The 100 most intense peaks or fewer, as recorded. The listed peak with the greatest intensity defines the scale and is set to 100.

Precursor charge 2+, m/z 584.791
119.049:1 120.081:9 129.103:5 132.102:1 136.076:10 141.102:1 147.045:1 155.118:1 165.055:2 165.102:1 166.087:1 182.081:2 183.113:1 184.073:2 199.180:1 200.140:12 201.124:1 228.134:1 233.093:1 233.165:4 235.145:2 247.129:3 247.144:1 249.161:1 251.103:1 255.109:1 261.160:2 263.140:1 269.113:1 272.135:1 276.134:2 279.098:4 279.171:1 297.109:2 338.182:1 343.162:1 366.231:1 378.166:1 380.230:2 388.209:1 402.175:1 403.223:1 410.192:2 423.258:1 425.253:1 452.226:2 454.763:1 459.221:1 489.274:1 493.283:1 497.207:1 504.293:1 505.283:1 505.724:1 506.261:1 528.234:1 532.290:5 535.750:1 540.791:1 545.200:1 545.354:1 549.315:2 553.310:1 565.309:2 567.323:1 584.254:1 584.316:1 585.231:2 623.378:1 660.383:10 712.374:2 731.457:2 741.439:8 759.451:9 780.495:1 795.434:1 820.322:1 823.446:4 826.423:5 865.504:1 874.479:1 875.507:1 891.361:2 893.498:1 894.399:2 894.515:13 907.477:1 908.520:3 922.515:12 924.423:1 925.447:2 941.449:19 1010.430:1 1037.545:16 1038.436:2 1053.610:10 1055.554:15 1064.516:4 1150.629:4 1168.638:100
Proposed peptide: NIDNFLNRY
P(correct): 99%
Not ruled out: -
Theoretical neutral mass: 1167.5673 Da
Share of listed intensity explained: 18%
Protein's organism: Homo sapiens
Measured neutral mass: 1167.567 Da
Ions assigned: 182.081 (y1); 338.182 (y2); 452.226 (y3); 565.309 (y4); 712.374 (y5); 826.423 (y6); 941.449 (y7); 228.134 (b2); 343.162 (b3); 924.423 (y7-17); 200.140 (a2); 120.081 (imm(F)); 136.076 (imm(Y))
Probable second peptide in the scan: FQYDHEAFL, charge 2, m/z 585.27; its peaks: 132.102 (y1); 276.134 (b2); 279.171 (y2); 820.322 (b6); 891.361 (b7); 894.399 (y7); 1038.436 (b8)

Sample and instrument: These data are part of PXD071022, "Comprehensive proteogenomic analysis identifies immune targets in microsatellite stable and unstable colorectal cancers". Sample source (organism): Homo sapiens. The sample: material: primary tumor tissue (colon); clinical group: colorectal adenocarcinoma; extract: HLA class I peptides (W6/32 immunoprecipitation). The peptides were not produced by a protease digestion step. Recorded on Orbitrap Ascend.